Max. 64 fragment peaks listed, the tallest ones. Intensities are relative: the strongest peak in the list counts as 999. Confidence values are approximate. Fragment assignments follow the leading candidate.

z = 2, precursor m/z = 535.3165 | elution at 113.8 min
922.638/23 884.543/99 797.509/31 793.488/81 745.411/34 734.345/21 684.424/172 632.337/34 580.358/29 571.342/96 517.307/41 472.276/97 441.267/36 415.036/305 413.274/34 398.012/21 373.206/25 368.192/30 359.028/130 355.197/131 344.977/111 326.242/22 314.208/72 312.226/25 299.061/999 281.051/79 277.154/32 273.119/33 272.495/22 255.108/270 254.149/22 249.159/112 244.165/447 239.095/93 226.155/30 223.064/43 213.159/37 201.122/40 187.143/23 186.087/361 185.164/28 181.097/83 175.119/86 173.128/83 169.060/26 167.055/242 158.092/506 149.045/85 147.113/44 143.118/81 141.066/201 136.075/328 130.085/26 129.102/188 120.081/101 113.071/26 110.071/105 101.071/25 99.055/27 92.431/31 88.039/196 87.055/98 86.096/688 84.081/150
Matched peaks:
84.081 → immonium K-NH3
86.096 → immonium L/I
87.055 → a1
129.102 → y1-H2O
130.085 → y1-NH3
147.113 → y1
158.092 → a2
169.060 → b2-NH3
173.128 → internal SI-CO
185.164 → internal LV-CO
186.087 → b2
201.122 → internal SI
213.159 → internal LV
226.155 → y2-H2O
244.165 → y2
255.108 → b3-H2O
273.119 → b3
312.226 → internal LVV
314.208 → internal SIL
326.242 → internal ILV
355.197 → y3-H2O
368.192 → b4-H2O
373.206 → y3
413.274 → internal SILV
441.267 → internal LVVE
472.276 → y4
571.342 → y5
684.424 → y6
797.509 → y7
884.543 → y8
Suggested sequence: NASILVVEPK 0.99
Modified residues: none; Formula: C48H84N12O15; Calculated mass: 1068.6179 Da; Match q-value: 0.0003; Precursor neutral mass: 1068.618 Da; Order not fixed by the main ion series: N1-A2

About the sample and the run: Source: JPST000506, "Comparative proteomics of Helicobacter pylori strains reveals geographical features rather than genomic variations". The digest was prepared with trypsin.